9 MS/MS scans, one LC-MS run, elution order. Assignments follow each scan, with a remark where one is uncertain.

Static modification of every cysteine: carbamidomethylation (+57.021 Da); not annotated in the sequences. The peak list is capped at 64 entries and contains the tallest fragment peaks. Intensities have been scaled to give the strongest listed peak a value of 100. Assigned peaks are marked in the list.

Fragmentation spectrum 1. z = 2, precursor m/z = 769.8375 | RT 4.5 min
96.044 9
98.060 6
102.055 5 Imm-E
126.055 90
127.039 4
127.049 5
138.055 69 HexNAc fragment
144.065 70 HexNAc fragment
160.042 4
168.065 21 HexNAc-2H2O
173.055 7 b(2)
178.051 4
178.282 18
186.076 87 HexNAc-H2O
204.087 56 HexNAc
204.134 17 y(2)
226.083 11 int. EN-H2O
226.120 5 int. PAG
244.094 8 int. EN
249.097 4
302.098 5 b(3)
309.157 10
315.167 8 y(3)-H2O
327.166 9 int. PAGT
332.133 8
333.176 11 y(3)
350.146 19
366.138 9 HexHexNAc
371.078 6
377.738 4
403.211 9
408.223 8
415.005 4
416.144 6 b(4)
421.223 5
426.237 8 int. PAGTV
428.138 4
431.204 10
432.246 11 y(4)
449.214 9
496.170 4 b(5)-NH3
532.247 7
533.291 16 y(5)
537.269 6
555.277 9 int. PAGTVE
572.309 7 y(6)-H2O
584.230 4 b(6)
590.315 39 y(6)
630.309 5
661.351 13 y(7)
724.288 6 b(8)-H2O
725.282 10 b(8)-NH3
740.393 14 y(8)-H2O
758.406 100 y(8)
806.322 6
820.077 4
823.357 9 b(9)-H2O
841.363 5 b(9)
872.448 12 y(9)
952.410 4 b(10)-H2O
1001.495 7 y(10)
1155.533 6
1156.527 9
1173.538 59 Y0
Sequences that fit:
* GDENPAGT(+365.13)VEGK | very likely, 90%
Cleavages seen: 9 of 11

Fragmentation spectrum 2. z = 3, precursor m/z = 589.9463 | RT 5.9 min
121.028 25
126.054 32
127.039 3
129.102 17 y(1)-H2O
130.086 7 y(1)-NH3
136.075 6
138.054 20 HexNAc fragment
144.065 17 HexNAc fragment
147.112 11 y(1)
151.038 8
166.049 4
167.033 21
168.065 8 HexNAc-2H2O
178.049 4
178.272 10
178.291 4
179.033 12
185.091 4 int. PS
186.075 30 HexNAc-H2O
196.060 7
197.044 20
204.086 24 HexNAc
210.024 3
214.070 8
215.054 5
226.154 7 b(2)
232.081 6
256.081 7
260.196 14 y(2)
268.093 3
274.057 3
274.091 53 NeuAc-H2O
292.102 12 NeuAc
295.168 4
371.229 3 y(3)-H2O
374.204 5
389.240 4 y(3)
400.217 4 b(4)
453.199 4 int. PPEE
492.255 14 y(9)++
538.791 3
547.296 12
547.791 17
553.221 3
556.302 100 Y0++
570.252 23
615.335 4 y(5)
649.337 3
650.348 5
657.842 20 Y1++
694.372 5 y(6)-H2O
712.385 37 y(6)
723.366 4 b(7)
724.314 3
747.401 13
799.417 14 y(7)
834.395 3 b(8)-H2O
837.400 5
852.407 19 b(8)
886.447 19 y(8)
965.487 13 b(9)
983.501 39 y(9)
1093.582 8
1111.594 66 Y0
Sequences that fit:
* KPSSPPEELK, carrying O-linked sugar of composition HexNAc1Hex1NeuAc1 (+656.228 Da) at an undetermined site | very likely, 90%

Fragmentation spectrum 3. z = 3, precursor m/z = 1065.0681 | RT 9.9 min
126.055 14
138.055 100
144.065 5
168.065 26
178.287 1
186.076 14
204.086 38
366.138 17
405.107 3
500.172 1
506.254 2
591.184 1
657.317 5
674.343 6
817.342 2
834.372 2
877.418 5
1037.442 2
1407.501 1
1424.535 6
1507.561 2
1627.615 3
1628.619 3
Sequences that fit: unassigned

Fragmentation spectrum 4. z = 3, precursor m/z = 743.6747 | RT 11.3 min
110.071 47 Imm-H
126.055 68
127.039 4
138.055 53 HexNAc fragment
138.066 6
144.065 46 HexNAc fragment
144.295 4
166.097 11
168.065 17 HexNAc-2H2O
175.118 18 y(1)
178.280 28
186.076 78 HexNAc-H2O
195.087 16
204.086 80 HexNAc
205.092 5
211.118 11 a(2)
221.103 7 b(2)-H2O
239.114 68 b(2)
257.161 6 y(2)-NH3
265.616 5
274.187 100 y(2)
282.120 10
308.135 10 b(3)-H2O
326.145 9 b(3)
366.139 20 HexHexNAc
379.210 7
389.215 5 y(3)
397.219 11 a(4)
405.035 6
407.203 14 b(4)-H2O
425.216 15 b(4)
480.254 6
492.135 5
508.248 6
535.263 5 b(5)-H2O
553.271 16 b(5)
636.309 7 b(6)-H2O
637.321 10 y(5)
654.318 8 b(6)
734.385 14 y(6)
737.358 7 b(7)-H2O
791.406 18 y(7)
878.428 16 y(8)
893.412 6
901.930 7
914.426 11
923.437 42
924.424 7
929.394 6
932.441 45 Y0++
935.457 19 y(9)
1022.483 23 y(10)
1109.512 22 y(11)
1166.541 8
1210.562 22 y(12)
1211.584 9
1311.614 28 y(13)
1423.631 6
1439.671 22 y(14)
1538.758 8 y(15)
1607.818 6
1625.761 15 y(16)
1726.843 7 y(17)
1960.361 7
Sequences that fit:
* HTSVQTTSSGSGPFTDVR with O-linked sugar of composition HexNAc1Hex1 (+365.132 Da); the site is not settled | very likely, 90%

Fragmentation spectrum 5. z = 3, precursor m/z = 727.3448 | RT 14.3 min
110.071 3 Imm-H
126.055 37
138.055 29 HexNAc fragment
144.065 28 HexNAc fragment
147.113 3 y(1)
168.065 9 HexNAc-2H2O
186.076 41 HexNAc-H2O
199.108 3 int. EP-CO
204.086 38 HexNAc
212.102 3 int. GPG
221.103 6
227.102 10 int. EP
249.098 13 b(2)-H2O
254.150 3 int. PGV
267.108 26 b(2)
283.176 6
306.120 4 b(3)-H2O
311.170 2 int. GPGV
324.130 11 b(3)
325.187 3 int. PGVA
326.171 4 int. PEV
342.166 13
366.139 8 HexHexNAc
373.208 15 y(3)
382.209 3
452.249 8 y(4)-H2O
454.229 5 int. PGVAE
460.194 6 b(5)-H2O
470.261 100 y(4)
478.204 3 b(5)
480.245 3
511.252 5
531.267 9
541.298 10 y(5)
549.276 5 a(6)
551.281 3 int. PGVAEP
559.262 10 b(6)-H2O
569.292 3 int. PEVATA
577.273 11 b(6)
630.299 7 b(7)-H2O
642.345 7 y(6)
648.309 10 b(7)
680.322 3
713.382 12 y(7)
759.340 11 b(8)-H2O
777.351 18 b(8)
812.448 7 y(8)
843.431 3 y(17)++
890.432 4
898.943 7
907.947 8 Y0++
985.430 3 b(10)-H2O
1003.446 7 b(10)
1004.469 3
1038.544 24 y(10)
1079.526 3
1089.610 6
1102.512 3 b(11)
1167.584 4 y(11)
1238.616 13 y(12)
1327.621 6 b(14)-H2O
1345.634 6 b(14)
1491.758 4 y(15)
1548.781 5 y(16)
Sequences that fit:
* EHGPGVAEPEVAT(+365.13)APPEK | very likely, 90%
Cleavages seen: 14 of 17

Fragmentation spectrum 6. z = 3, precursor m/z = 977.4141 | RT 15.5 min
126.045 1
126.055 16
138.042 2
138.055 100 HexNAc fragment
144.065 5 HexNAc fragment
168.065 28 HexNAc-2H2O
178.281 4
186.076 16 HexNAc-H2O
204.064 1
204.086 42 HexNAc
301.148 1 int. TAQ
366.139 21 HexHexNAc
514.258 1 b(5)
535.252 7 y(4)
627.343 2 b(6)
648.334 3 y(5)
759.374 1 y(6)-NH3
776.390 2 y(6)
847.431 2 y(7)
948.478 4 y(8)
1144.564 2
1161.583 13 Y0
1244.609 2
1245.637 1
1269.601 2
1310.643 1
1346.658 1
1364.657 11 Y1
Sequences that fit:
* NVTAQICIDK plus an N-glycan near 1769 Da; its composition is open | very likely, 90%

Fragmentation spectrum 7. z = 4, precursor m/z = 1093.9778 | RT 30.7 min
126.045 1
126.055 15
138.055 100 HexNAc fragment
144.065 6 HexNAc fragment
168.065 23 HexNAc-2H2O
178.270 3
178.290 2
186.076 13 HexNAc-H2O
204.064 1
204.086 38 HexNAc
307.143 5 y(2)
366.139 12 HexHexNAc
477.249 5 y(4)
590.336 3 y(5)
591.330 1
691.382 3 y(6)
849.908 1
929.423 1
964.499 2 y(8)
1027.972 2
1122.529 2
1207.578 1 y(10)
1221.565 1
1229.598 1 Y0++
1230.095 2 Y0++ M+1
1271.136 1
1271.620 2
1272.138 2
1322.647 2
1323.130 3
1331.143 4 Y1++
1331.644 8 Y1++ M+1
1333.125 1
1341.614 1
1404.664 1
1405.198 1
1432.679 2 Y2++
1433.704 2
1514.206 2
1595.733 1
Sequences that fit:
* RLNLTHCQDINECLTLGLCK, glycosylated (about 1915 Da of glycan, composition uncertain) | very likely, 90%

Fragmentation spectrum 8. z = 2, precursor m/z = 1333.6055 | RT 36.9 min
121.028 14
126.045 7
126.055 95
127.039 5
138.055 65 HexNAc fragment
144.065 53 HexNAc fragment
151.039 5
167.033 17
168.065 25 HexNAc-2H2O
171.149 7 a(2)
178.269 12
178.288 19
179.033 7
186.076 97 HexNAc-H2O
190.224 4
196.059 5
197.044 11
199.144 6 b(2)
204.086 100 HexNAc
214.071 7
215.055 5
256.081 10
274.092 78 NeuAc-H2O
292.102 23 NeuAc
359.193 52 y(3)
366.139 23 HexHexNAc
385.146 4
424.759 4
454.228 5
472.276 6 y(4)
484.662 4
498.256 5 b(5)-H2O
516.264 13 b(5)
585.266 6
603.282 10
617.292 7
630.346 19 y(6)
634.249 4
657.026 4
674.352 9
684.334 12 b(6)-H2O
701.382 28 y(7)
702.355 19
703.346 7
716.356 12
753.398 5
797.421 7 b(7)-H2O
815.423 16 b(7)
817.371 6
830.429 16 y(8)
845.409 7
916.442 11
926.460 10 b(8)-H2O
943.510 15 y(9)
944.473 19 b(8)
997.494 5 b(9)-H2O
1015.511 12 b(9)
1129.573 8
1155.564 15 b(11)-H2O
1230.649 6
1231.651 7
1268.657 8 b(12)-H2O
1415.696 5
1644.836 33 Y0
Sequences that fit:
* VVTDTWLEAGTIPDK plus O-linked sugar of composition HexNAc2Hex2NeuAc1 (+1021.360 Da), site not determined | very likely, 90%

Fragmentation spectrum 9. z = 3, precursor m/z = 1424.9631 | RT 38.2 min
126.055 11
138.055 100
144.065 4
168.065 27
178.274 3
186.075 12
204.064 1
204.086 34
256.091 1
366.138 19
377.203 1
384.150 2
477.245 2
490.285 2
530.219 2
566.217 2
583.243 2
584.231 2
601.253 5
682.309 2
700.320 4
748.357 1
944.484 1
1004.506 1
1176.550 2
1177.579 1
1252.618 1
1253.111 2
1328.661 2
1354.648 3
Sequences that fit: unidentified

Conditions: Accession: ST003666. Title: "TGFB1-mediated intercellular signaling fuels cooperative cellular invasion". The sample was prepared from Homo sapiens. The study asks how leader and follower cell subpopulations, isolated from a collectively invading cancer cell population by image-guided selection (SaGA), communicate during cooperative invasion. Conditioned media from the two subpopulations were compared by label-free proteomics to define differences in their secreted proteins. Conditioned media from leader and follower cultures; label-free LC-MS/MS proteomics on Orbitrap Fusion Lumos, searched against human UniProtKB/Swiss-Prot. Recorded for this sample: material: conditioned medium; strain: follower subpopulation. Cleaved with trypsin. Instrument = Thermo Orbitrap Fusion Lumos Tribrid; fragmentation = HCD.